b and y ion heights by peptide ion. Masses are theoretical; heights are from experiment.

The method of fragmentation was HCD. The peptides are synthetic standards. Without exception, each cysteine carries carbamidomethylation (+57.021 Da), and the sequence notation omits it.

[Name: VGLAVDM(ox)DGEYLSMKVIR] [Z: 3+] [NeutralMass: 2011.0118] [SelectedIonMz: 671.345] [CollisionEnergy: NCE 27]
peak_mz  rel_int  Ion
157.097  0.09  b2
175.119  0.13  y1
270.181  0.26  b3
288.203  0.05  y2
341.218  0.29  b4
387.271  0.03  y3
440.287  0.07  b5
515.366  0.05  y4
598.329  0.07  y10++
655.842  0.08  y11++
729.360  0.26  y12++
733.439  0.05  y6
786.873  1.00  y13++
836.408  0.82  y14++
846.523  0.04  y7
862.915  0.05  b16++
871.926  0.95  y15++
928.468  0.12  y16++
956.979  0.33  y17++
1009.586  0.04  y8
1195.650  0.05  y10
1310.677  0.04  y11
END

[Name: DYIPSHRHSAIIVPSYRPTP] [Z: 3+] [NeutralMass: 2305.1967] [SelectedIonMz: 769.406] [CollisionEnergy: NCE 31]
peak_mz  rel_int  Ion
116.071  0.02  y1
279.098  0.35  b2
392.182  0.05  b3
409.214  0.13  y7++
503.746  0.02  b8++
547.262  0.04  b9++
582.781  0.14  b10++
633.336  0.02  y5
639.323  0.31  b11++
695.865  0.23  b12++
720.367  0.05  y6
745.399  0.13  b13++
797.447  0.02  y14++
817.420  0.70  y7
865.976  0.03  y15++
869.426  0.01  b7
909.492  0.09  y16++
916.489  0.15  y8
958.018  1.00  y17++
1014.560  0.04  y18++
1029.573  0.10  y9
1142.657  0.02  y10
END

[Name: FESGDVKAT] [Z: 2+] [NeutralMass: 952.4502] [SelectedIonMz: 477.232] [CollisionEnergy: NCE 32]
peak_mz  rel_int  Ion
120.066  0.16  y1
191.103  0.09  y2
277.118  1.00  b2
295.661  0.01  y6++
319.198  0.66  y3
339.177  0.02  y7++
364.150  0.07  b3
403.698  0.01  y8++
417.703  0.03  b8++
418.266  0.34  y4
533.293  0.07  y5
536.199  0.06  b5
590.314  0.16  y6
635.267  0.03  b6
677.346  0.93  y7
806.389  0.21  y8
834.399  0.02  b8
END

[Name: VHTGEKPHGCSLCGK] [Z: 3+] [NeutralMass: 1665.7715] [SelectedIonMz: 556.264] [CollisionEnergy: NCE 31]
peak_mz  rel_int  Ion
147.113  0.03  y1
204.134  0.06  y2
237.135  0.53  b2
338.182  0.06  b3
364.165  0.06  y3
395.204  0.01  b4
443.730  0.01  b8++
459.700  0.02  y8++
472.241  0.01  b9++
477.249  0.01  y4
508.226  0.06  y9++
524.246  0.01  b5
552.256  0.01  b10++
564.281  0.02  y5
572.273  0.08  y10++
595.772  0.01  b11++
636.795  0.01  y11++
652.314  0.02  b12++
665.306  0.22  y12++
715.829  1.00  y13++
724.312  0.02  y6
732.330  0.01  b13++
760.840  0.02  b14++
781.333  0.12  y7
784.359  0.03  y14++
918.392  0.03  y8
1015.445  0.16  y9
1143.540  0.01  y10
END

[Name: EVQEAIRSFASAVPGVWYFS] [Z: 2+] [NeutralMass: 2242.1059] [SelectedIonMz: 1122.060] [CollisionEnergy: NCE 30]
peak_mz  rel_int  Ion
229.118  0.01  b2
253.118  0.10  y2
357.177  0.01  b3
416.182  0.03  y3
557.257  0.03  b5
602.261  0.05  y4
609.809  0.01  b11++
645.328  0.04  b12++
670.341  0.02  b6
821.433  0.01  b16++
826.442  0.05  b7
855.404  0.50  y7
913.474  0.02  b8
914.473  0.06  b17++
954.472  0.04  y8
996.005  0.03  b18++
1060.542  0.06  b9
1131.579  0.08  b10
1218.611  0.06  b11
1289.648  0.30  b12
1388.717  1.00  b13
1542.791  0.04  b15
1573.780  0.02  y14
1641.859  0.12  b16
1686.864  0.01  y15
END

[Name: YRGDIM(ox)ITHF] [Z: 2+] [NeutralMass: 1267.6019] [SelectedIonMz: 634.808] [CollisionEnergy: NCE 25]
peak_mz  rel_int  Ion
166.086  0.14  y1
303.145  0.81  y2
320.172  0.05  b2
376.673  0.05  b6++
404.193  0.22  y3
483.739  0.11  b8++
492.220  0.14  b4
517.277  0.05  y4
552.269  1.00  b9++
605.304  0.07  b5
752.340  0.12  b6
777.396  0.10  y6
865.424  0.38  b7
949.445  0.14  y8
966.471  0.78  b8
END

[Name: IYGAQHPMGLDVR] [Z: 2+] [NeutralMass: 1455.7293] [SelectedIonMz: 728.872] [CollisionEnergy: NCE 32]
peak_mz  rel_int  Ion
175.119  0.12  y1
274.187  1.00  y2
277.155  0.07  b2
334.176  0.13  b3
389.214  0.03  y3
405.213  0.05  b4
462.740  0.07  y8++
526.769  0.01  y9++
533.272  0.05  b5
559.320  0.06  y5
562.287  0.02  y10++
590.798  0.11  y11++
670.331  0.23  b6
672.330  0.16  y12++
690.360  0.06  y6
767.383  0.01  b7
787.413  0.94  y7
924.472  0.25  y8
955.445  0.01  b9
1052.531  0.06  y9
1068.530  0.01  b10
1123.568  0.02  y10
1180.589  0.14  y11
1183.556  0.17  b11
1282.625  0.01  b12
1343.652  0.03  y12
END